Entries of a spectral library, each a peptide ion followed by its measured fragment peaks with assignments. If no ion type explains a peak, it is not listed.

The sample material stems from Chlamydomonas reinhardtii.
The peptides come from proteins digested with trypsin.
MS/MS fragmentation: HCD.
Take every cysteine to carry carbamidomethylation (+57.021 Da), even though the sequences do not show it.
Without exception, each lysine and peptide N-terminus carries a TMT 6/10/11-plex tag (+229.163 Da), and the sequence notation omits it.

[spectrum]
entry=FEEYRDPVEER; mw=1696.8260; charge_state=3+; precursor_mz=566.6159
mass/charge | rel. int. | assignment
112.087 | 131 | R-NH3 immonium
120.081 | 73 | F immonium
136.075 | 308 | Y immonium
158.092 | 152 | y(1)-NH3
169.133 | 77 | internal PV-CO
175.118 | 598 | y(1)
197.128 | 55 | internal PV
213.086 | 33 | internal DP
230.169 | 235 | intact tag
259.092 | 41 | internal EE
287.134 | 63 | y(2)-NH3
304.160 | 610 | y(2)
315.165 | 62 | y(5) 2+
326.170 | 51 | internal PVE
349.242 | 52 | a(1)
377.237 | 121 | b(1)
433.202 | 95 | y(3)
435.197 | 102 | internal YRD
477.746 | 144 | b(5) 2+
478.285 | 76 | a(2)
506.280 | 337 | b(2)
532.261 | 408 | y(8) 2+
535.259 | 520 | b(6) 2+
583.787 | 78 | b(7) 2+
596.781 | 52 | y(9) 2+
607.327 | 168 | a(3)
611.312 | 41 | y(5)-H2O
612.297 | 60 | y(5)-NH3
629.323 | 999 | y(5)
633.320 | 103 | b(8) 2+
635.322 | 500 | b(3)
697.841 | 210 | b(9) 2+
744.350 | 95 | y(6)
762.357 | 63 | b(10) 2+
798.385 | 97 | b(4)
937.457 | 38 | b(5)-NH3
1052.485 | 122 | b(6)-NH3
Estimated confidence: very high

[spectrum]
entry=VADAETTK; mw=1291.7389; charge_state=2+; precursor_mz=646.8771
mass/charge | rel. int. | assignment
187.071 | 13 | internal AD
230.169 | 999 | intact tag
301.242 | 310 | a(1)
329.237 | 354 | b(1)
372.279 | 24 | a(2)
376.274 | 256 | y(1)
400.274 | 141 | b(2)
477.321 | 170 | y(2)
515.300 | 674 | b(3)
558.343 | 17 | a(4)
578.369 | 244 | y(3)
586.337 | 125 | b(4)
637.869 | 79 | prec-H2O 2+
687.384 | 72 | a(5)
689.399 | 18 | y(4)-H2O
707.411 | 118 | y(4)
715.379 | 223 | b(5)
760.436 | 17 | y(5)-H2O
778.447 | 433 | y(5)
788.433 | 39 | a(6)
798.417 | 37 | b(6)-H2O
816.427 | 111 | b(6)
875.462 | 16 | y(6)-H2O
876.448 | 17 | y(6)-NH3
889.479 | 19 | a(7)
893.474 | 145 | y(6)
899.465 | 32 | b(7)-H2O
917.475 | 58 | b(7)
946.504 | 20 | y(7)-H2O
964.510 | 348 | y(7)
Estimated confidence: very high

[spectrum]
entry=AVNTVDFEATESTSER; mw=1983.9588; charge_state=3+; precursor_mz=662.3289
mass/charge | rel. int. | assignment
120.081 | 999 | F immonium
155.081 | 45 | internal AT-H2O
158.092 | 66 | y(1)-NH3
171.076 | 43 | internal ST-H2O
173.092 | 57 | internal AT
175.118 | 370 | y(1)
189.086 | 40 | internal ST
199.071 | 36 | internal ES-H2O
203.102 | 45 | internal TE-CO
215.102 | 59 | internal VD
217.081 | 58 | internal ES
230.169 | 227 | intact tag
231.097 | 51 | internal TE
235.107 | 298 | internal DF-CO
249.122 | 65 | internal FE-CO
263.102 | 106 | internal DF
273.211 | 67 | a(1)
277.117 | 132 | internal FE
287.134 | 35 | y(2)-NH3
301.206 | 214 | b(1)
304.161 | 45 | y(2)
372.280 | 51 | a(2)
374.166 | 56 | y(3)-NH3
391.192 | 83 | y(3)
392.144 | 41 | internal DFE
400.274 | 297 | b(2)
492.239 | 92 | y(4)
514.317 | 479 | b(3)
579.271 | 404 | y(5)
587.369 | 172 | a(4)
597.354 | 245 | b(4)-H2O
615.364 | 716 | b(4)
686.438 | 62 | a(5)
690.302 | 52 | y(6)-H2O
696.422 | 49 | b(5)-H2O
708.314 | 216 | y(6)
714.432 | 189 | b(5)
791.349 | 38 | y(7)-H2O
809.361 | 307 | y(7)
812.434 | 37 | b(6)-NH3
829.459 | 999 | b(6)
862.388 | 87 | y(8)-H2O
880.398 | 371 | y(8)
976.528 | 88 | b(7)
991.428 | 62 | y(9)-H2O
1009.440 | 117 | y(9)
1105.570 | 46 | b(8)
1156.508 | 59 | y(10)
1271.534 | 89 | y(11)
Estimated confidence: very high

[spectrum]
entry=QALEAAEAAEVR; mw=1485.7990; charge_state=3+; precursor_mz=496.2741
mass/charge | rel. int. | assignment
112.087 | 15 | R-NH3 immonium
115.086 | 99 | internal AA-CO
143.081 | 125 | internal AA
158.092 | 89 | y(1)-NH3
173.091 | 126 | internal EA-CO
175.118 | 264 | y(1)
183.076 | 31 | internal EA-H2O
201.086 | 241 | internal EA
215.136 | 25 | internal LE-CO
230.169 | 63 | intact tag
243.133 | 17 | internal LE
254.112 | 29 | internal EAA-H2O
257.160 | 116 | y(2)-NH3
272.123 | 124 | internal EAA
274.186 | 494 | y(2)
300.154 | 16 | internal AEV
330.232 | 49 | a(1)
343.160 | 22 | internal AAEA
358.227 | 306 | b(1)
385.218 | 28 | y(3)-H2O
386.202 | 21 | y(3)-NH3
401.166 | 21 | internal EAAE
401.269 | 83 | a(2)
403.228 | 125 | y(3)
429.264 | 745 | b(2)
457.238 | 24 | y(4)-NH3
474.265 | 280 | y(4)
514.353 | 71 | a(3)
528.274 | 15 | y(5)-NH3
542.348 | 490 | b(3)
545.302 | 520 | y(5)
643.395 | 108 | a(4)
656.333 | 107 | y(6)-H2O
671.390 | 999 | b(4)
674.344 | 339 | y(6)
714.432 | 36 | a(5)
724.417 | 25 | b(5)-H2O
742.427 | 435 | b(5)
745.381 | 198 | y(7)
785.472 | 14 | a(6)
795.453 | 14 | b(6)-H2O
813.463 | 135 | b(6)
816.418 | 110 | y(8)
927.449 | 18 | y(9)-H2O
942.505 | 26 | b(7)
945.459 | 37 | y(9)
Estimated confidence: very high